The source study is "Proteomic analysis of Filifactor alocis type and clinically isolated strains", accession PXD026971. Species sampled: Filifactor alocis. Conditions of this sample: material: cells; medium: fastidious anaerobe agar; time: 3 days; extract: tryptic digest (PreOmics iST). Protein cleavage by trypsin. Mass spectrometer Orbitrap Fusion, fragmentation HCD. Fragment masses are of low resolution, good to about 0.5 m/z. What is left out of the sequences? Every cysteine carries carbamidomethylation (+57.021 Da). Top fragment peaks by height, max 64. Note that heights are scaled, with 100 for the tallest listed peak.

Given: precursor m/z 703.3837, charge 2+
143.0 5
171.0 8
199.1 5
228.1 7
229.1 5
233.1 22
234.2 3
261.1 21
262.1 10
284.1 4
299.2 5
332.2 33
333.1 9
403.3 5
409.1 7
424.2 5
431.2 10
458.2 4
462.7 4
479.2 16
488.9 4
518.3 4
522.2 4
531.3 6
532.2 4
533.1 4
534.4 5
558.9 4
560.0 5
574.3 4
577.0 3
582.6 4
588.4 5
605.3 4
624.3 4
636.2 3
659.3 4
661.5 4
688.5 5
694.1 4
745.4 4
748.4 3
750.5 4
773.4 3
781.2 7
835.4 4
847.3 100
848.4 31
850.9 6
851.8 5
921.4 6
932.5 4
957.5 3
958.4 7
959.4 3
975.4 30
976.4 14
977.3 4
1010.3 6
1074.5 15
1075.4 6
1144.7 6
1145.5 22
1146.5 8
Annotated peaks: 262.1 y2 +SR, 409.1 y3 +F, 636.2 y5 +QV, 750.5 y6 +N, 847.3 y7 +P, 424.2 y7++, 975.4 y8 +Q, 1074.5 y9 +V, 1145.5 y10 +A, 261.1 b2 +FL, 332.2 b3 +A, 431.2 b4 +V, 957.5 y8-H2O, 958.4 y8-NH3, 479.2 y8-H2O++, 233.1 a2, 531.3 a5, 848.4 y7 13C, 959.4 y8-NH3 13C, 976.4 y8 13C, 1075.4 y9 13C, 1146.5 y10 13C
Top candidate: FLAVQPNQVFSR
Match probability: 99%
Mods: none
Precursor mass error: +1.0 ppm
Bonds covered: 8 of 11
Protein: Stage 0 sporulation protein A homolog (HMPREF0389_01215, D6GSX8)
Protein positions: 166-177
Measured neutral mass: 1404.753 Da